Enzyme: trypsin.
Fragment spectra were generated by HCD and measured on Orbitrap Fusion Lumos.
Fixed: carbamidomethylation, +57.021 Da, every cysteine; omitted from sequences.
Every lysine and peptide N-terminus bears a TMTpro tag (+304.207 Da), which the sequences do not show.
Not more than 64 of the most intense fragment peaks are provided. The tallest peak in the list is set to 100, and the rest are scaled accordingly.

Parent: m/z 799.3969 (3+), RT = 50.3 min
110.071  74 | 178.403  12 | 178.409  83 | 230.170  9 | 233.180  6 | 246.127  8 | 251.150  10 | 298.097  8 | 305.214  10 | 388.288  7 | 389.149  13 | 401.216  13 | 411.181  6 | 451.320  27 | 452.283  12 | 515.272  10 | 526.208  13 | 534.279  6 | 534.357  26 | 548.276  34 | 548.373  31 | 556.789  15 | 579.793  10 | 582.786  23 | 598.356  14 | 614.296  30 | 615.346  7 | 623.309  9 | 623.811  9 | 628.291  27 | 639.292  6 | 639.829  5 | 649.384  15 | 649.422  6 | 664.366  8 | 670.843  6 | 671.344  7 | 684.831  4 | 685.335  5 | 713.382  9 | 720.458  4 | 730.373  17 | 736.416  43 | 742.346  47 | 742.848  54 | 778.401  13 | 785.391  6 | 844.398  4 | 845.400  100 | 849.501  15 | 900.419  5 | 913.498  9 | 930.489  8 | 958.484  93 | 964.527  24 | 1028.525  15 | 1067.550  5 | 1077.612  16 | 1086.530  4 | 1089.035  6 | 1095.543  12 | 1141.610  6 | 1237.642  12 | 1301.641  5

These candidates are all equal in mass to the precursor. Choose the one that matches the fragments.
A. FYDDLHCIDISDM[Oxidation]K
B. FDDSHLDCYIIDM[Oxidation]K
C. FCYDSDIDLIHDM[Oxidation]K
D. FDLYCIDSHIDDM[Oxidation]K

Selected: A, FYDDLHCIDISDM[Oxidation]K.

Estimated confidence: confident, 99%
Fragment ions:
  110.071 Imm-H
  251.150 internal LH
  298.097 internal HC
  305.214 tag ion
  389.149 internal CID
  411.181 internal LHC
  451.320 y1
  452.283 b1
  526.208 internal DLHC
  534.357 y2-CH4SO
  548.276 b6^2+
  598.356 y2
  615.346 b2
  628.291 b7^2+
  649.384 y3-CH4SO
  684.831 b8^2+
  685.335 b8^2+ 13C
  713.382 y3
  730.373 b3
  736.416 y4-CH4SO
  742.346 b9^2+
  742.848 b9^2+ 13C
  845.400 b4
  849.501 y5-CH4SO
  913.498 y5
  930.489 a5
  958.484 b5
  964.527 y6-CH4SO
  1028.525 y6
  1067.550 a6
  1077.612 y7-CH4SO
  1095.543 b6
  1141.610 y7
  1237.642 y8-CH4SO
  1301.641 y8